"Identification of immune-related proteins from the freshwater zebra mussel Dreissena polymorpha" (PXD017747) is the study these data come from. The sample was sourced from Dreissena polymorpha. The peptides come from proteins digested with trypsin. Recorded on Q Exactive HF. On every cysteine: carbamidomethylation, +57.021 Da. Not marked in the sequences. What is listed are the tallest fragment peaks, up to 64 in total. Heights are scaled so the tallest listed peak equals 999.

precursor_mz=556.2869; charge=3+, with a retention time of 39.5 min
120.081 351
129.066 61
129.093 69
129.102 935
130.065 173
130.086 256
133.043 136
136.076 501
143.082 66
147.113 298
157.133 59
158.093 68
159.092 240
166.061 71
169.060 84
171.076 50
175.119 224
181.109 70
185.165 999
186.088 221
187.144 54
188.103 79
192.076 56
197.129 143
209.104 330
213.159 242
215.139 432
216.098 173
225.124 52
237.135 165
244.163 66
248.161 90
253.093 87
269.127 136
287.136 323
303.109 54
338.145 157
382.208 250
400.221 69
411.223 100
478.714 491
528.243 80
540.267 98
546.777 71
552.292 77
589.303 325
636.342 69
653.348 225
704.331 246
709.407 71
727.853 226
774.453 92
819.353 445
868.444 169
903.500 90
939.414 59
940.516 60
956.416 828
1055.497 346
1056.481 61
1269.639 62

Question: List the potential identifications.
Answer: VLGQTLVHDDSVNNR (prob. 99%)

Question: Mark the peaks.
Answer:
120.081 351 unassigned
129.066 61 unassigned
129.093 69 unassigned
129.102 935 unassigned
130.065 173 unassigned
130.086 256 unassigned
133.043 136 unassigned
136.076 501 unassigned
143.082 66 unassigned
147.113 298 unassigned
157.133 59 unassigned
158.093 68 y(1)-NH3
159.092 240 unassigned
166.061 71 unassigned
169.060 84 unassigned
171.076 50 unassigned
175.119 224 y(1)
181.109 70 unassigned
185.165 999 a(2)
186.088 221 unassigned
187.144 54 unassigned
188.103 79 unassigned
192.076 56 unassigned
197.129 143 unassigned
209.104 330 unassigned
213.159 242 b(2)
215.139 432 unassigned
216.098 173 unassigned
225.124 52 unassigned
237.135 165 unassigned
244.163 66 unassigned
248.161 90 unassigned
253.093 87 unassigned
269.127 136 unassigned
287.136 323 internal GQT
303.109 54 unassigned
338.145 157 unassigned
382.208 250 unassigned
400.221 69 internal LGQT
411.223 100 unassigned
478.714 491 y(8)++
528.243 80 y(9)++
540.267 98 unassigned
546.777 71 unassigned
552.292 77 unassigned
589.303 325 y(5)
636.342 69 unassigned
653.348 225 unassigned
704.331 246 y(6)
709.407 71 unassigned
727.853 226 y(13)++
774.453 92 unassigned
819.353 445 y(7)
868.444 169 unassigned
903.500 90 unassigned
939.414 59 unassigned
940.516 60 unassigned
956.416 828 y(8)
1055.497 346 y(9)
1056.481 61 unassigned
1269.639 62 unassigned

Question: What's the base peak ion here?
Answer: The peak at m/z 185.165 belongs to a(2), i.e. the first 2 residues (VL), charge 1+, minus CO.

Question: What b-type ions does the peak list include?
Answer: b2.

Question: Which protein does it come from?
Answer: Uncharacterized protein (DPMN_005099, A0A9D4RTK6), residues 764 to 778.